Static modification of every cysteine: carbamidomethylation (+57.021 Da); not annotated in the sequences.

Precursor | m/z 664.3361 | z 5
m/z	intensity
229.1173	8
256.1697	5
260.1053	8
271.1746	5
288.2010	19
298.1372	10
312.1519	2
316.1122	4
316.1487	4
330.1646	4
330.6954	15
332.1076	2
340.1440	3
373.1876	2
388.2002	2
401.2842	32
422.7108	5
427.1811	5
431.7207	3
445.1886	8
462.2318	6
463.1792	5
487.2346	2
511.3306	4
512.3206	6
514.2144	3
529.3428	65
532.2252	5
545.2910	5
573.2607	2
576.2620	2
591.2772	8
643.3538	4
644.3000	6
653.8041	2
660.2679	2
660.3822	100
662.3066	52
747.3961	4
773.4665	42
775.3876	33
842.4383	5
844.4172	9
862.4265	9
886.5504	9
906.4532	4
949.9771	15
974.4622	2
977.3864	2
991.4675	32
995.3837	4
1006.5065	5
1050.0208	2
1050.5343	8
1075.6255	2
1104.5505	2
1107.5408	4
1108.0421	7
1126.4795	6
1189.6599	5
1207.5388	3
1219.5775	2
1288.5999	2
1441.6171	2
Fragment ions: 288.20 y2, 401.28 y3, 529.34 y4, 660.38 y5, 330.70 y5++, 773.47 y6, 886.55 y7, 1189.66 y10, 906.45 y15++, 949.98 y16++, 1006.51 y17++, 1050.02 y18++, 1107.54 y19++, 462.23 b4, 591.28 b5, 662.31 b6, 775.39 b7, 388.20 b7++, 862.43 b8, 431.72 b8++, 991.47 b9, 1104.55 b10, 1219.58 b11, 653.80 b12++, 271.17 y2-NH3, 511.33 y4-H2O, 512.32 y4-NH3, 643.35 y5-NH3, 573.26 b5-H2O, 644.30 b6-H2O, 844.42 b8-H2O, 422.71 b8-H2O++, 487.23 b9-H2O++, 1288.60 b12-H2O, 1207.54 b22-H2O++, 747.40 a7, 229.12 int(LD), 260.11 int(MQ), 298.14 int(LDS-H2O), 312.15 int(ISE-H2O), 316.11 int(DEA), 316.15 int(LDS), 330.16 int(ISE), 332.11 int(SED), 373.19 int(IMQ), 445.19 int(SELD), 463.18 int(AFDE), 1108.04 y19++ M+1
Interpretation: KAFDEAISELDSLSEDSYKDSTLIMQLLR (99%)
Modifications: none
Formula: C144H233N35O52S
Theoretical neutral mass: 3316.6385 Da
Error: +1.7 ppm
Share of listed intensity explained: 90%
Bond coverage: 18 of 28
Protein match: 14-3-3 domain-containing protein (TRIADDRAFT_63361, B3S468)
Position in protein: 198-226
Measured neutral mass: 3316.644 Da
Stretches of unproven order: K1-D4, E15-K19, D20-T22, L28-R29

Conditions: The material is from Trichoplax sp. H2. Conditions of this sample: material: whole animals. The protease here was trypsin. Instrument used: Q Exactive. Fragmentation used: HCD.